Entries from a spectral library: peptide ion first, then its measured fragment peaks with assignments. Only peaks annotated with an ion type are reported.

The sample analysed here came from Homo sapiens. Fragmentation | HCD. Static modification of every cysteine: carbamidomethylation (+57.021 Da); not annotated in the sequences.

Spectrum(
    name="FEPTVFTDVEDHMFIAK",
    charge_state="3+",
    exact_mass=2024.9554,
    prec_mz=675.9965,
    masses=[102.056, 104.053, 110.071, 120.081, 129.102, 130.086, 147.113, 171.113, 181.097, 185.128, 199.108, 201.123, 218.150, 249.123, 277.118, 280.165, 298.176, 545.267, 583.953, 644.310, 653.308, 726.841, 746.413, 776.382, 826.906, 990.459, 1204.569, 1305.608, 1452.669],
    heights=[20, 4, 12, 100, 17, 15, 21, 6, 18, 3, 13, 17, 12, 50, 14, 13, 10, 11, 15, 5, 5, 10, 6, 3, 5, 6, 4, 10, 4],
    label=["immonium E", "immonium M", "immonium H", "immonium F", "y1-H2O", "y1-NH3", "y1", "internal PT-CO", "internal PT-H2O", "internal IA", "internal PT", "y2-NH3", "y2", "a2", "b2", "internal PTV-H2O", "internal PTV", "y9^2", "y15^3", "y11-H2O^2", "y11^2", "y12^2", "y6", "y13^2", "y14^2", "y8", "y10", "y11", "y12"]
)
Confidence: 90%